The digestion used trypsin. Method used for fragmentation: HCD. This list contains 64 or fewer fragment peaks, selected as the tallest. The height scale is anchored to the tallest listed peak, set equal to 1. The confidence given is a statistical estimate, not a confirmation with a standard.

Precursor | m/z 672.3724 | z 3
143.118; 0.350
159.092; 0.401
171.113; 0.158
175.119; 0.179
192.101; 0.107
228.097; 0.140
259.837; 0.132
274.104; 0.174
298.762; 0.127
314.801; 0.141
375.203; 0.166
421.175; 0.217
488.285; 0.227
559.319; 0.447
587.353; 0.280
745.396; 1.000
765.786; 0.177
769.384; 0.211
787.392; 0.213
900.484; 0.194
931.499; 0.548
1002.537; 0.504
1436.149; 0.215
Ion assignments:
  143.12 a2
  159.09 imm W
  171.11 b2
  175.12 y1
  488.29 y4
  559.32 y5
  745.40 y6
  769.38 b9-18
  787.39 b9
  900.48 b10
  931.50 y8
  1002.54 y9
Leading candidate: AVASNVSSALIASVWAALER
Estimated confidence: 90%
Chemical formula: C89H147N25O28 | Precursor error: +5.3 ppm | Intensity explained: 70% | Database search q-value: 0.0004 | Order taken from the database: A1-V2, A3-A9, S13-V14, A17-E19